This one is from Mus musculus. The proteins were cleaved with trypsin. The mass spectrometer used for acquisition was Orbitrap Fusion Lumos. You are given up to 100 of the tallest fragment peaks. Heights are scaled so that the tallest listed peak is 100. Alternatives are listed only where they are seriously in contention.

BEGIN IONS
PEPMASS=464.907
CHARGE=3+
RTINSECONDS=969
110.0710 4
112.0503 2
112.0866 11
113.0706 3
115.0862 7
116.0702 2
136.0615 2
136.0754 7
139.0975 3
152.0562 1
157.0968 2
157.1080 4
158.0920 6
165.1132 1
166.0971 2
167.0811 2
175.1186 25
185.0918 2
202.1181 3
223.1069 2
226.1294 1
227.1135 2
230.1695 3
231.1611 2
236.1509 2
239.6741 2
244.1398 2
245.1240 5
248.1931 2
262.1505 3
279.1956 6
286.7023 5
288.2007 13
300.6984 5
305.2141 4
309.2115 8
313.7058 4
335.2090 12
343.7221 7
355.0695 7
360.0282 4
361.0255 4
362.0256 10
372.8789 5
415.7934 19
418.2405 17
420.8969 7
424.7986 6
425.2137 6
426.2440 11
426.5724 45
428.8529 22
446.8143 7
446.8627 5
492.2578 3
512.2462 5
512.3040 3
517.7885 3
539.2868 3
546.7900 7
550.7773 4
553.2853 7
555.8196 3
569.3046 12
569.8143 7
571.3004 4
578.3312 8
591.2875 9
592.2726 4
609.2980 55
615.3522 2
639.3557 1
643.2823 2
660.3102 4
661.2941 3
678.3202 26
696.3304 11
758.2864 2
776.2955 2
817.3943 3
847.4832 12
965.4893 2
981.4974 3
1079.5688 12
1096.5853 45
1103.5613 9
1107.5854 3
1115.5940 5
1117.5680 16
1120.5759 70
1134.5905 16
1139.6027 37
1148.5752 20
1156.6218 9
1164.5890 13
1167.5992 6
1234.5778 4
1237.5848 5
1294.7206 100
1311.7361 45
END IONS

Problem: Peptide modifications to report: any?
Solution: Modified: yes (a TMTpro tag on the N-terminus and phosphorylation on S3).

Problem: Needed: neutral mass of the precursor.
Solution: 1391.699 Da = 3 × (m/z − 1.00728).

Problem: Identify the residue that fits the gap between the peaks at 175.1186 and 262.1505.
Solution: Spacing 87.0319 -> serine (S), residue mass 87.0320.

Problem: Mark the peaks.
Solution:
- 175.1186: y1 +R
- 262.1505: y2 +S
- 425.2137: y3 +Y
- 512.2462: y4 +S
- 609.2980: y5 +P
- 776.2955: y6 +S[+79.9663]
- 231.1611: b1++ +[+304.2071]-R
- 309.2115: b2++ +R
- 157.1080: y1-H2O
- 158.0920: y1-NH3
- 244.1398: y2-H2O
- 245.1240: y2-NH3
- 591.2875: y5-H2O
- 592.2726: y5-NH3
- 678.3202: y6-H3PO4
- 758.2864: y6-H2O
- 300.6984: b2-NH3++
- 343.7221: b3-H3PO4++
- 112.0866: imm. R-NH3
- 136.0754: imm. Y
- 305.2141: whole tag

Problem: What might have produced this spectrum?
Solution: [+304.2071]-RRS[+79.9663]PSYSR
Assignment confidence: near certain, 99%

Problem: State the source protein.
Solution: Serine/arginine repetitive matrix protein 4 (Srrm4, Q8BKA3), residues 450 to 457 (shared; other genes: 1).

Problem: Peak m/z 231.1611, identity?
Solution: The peak at m/z 231.1611 is b1++: the first residue (R), charge 2+.